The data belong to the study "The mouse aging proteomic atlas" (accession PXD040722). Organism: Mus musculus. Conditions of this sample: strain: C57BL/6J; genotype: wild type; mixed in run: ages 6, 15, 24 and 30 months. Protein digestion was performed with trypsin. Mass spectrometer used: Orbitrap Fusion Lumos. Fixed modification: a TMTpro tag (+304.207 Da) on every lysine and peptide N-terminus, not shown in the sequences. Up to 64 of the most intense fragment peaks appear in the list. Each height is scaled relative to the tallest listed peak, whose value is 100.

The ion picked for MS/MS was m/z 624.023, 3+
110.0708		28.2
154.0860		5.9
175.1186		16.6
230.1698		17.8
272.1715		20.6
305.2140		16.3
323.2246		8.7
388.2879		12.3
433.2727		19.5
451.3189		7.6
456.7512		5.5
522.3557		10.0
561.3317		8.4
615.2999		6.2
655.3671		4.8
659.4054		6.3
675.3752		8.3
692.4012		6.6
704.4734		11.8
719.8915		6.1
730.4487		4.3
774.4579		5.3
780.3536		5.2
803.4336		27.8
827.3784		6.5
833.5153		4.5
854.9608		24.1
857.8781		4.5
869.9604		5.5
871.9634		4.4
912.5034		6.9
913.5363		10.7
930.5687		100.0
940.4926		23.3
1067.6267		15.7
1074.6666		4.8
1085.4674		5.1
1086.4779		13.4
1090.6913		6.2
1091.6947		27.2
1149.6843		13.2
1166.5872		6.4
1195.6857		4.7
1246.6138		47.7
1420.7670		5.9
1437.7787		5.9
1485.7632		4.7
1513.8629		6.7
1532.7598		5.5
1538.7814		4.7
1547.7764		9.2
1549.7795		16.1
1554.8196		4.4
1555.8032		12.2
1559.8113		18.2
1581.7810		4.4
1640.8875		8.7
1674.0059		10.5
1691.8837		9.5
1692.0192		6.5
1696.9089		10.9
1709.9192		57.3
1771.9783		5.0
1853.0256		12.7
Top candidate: QQNQHPEKPR [near certain, 99%]
Elemental formula: C68[13C]14H134N22[15N]4O23
Theoretical neutral mass: 1869.0466 Da
Share of listed intensity explained: 42%
Protein: Pericentriolar material 1 protein (Pcm1, Q9R0L6)
Organism: Mus musculus
Order not fixed by the main ion series: none
Identified fragments: 930.5687 [y5], 110.0708 [immonium H], 803.4336 [b4], 940.4926 [b5], 272.1715 [y2], 433.2727 [b1], 175.1186 [y1], 305.2140 [intact tag], 1067.6267 [y6], 704.4734 [y3], 913.5363 [y5-NH3], 561.3317 [b2], 675.3752 [b3], 1166.5872 [b7], 659.4054 [PEK internal], 1437.7787 [y9], 1420.7670 [y9-NH3], 655.3671 [y8++], 1195.6857 [y7], 833.5153 [y4]